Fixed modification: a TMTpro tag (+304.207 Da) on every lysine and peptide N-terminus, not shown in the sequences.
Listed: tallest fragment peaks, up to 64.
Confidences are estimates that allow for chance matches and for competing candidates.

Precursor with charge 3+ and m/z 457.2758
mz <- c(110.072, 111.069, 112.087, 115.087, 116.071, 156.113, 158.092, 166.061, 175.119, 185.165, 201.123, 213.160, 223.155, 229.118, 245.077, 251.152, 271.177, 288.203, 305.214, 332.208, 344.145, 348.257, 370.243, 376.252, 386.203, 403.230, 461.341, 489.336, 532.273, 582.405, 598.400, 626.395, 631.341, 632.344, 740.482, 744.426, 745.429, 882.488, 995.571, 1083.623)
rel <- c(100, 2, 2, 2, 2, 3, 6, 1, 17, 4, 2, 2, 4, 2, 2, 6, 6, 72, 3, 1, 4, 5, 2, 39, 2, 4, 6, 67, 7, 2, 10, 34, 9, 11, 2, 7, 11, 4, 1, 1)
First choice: ALHLVEDLR 0.99
Theoretical neutral mass: 1368.8050 Da
Error: +0.4 ppm
Backbone bonds with an ion: 8 of 8
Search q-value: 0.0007
Protein match: Liprin-beta-1 (PPFIBP1, Q86W92)
Protein positions: 48-56
Measured neutral mass: 1368.806 Da
Matched peaks:
- 110.07: imm H
- 112.09: imm R-NH3
- 158.09: y1-NH3
- 175.12: y1
- 185.17: LV-CO internal
- 201.12: VE-CO internal
- 213.16: LV internal
- 223.16: LH-CO internal
- 229.12: VE internal
- 245.08: ED internal
- 251.15: LH internal
- 271.18: y2-NH3
- 288.20: y2
- 305.21: cleaved tag
- 344.15: VED internal
- 348.26: a1
- 370.24: b4++
- 376.25: b1
- 386.20: y3-NH3
- 403.23: y3
- 461.34: a2
- 489.34: b2
- 532.27: y4
- 598.40: a3
- 626.40: b3
- 631.34: y5
- 744.43: y6

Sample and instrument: Taxon: Homo sapiens. Protease for the digest: trypsin. MS used: Q Exactive HF-X. Multiply charged fragments may be listed at their singly charged m/z, since the data were charge-deconvoluted.